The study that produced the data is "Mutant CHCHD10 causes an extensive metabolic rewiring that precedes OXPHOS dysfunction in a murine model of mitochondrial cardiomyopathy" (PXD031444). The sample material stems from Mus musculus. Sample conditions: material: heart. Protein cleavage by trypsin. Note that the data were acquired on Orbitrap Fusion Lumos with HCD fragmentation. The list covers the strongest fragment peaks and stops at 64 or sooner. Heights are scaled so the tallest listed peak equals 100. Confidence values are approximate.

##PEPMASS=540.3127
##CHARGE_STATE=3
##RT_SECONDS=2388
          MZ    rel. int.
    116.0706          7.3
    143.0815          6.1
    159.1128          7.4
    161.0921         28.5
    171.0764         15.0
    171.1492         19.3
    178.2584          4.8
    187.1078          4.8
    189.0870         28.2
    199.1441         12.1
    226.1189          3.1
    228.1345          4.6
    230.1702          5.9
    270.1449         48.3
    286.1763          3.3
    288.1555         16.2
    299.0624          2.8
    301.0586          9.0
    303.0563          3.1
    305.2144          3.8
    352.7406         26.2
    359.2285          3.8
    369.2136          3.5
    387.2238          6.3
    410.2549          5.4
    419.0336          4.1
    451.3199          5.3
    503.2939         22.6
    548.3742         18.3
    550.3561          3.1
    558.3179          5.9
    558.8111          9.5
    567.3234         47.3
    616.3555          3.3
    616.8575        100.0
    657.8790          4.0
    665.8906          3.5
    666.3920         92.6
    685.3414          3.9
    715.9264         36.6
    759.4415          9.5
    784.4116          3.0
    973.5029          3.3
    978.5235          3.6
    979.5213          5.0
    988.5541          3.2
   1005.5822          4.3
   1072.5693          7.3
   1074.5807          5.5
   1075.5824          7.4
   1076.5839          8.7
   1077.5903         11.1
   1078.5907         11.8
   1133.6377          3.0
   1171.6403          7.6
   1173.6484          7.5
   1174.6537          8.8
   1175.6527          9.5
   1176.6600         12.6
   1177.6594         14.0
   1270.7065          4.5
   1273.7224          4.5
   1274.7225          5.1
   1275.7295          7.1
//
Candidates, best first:
- TSVVVQWDRPK(tmtpro) [almost certain]
Calculated mass: 1617.9163 Da; Bond coverage: 10 of 10; Neutral mass: 1617.916 Da
Peak labels: 451.3199 (y1), 548.3742 (y2), 352.7406 (y3++), 410.2549 (y4++), 1005.5822 (y5), 503.2939 (y5++), 1133.6377 (y6), 567.3234 (y6++), 616.8575 (y7++), 666.3920 (y8++), 715.9264 (y9++), 759.4415 (y10++), 189.0870 (b2), 288.1555 (b3), 387.2238 (b4), 988.5541 (y5-NH3), 558.3179 (y6-H2O++), 558.8111 (y6-NH3++), 657.8790 (y8-NH3++), 171.0764 (b2-H2O), 270.1449 (b3-H2O), 369.2136 (b4-H2O), 161.0921 (a2), 359.2285 (a4), 159.1128 (int SV-CO), 171.1492 (int VV-CO), 187.1078 (int SV), 199.1441 (int VV), 228.1345 (int VQ), 286.1763 (int SVV), 305.2144 (whole tag)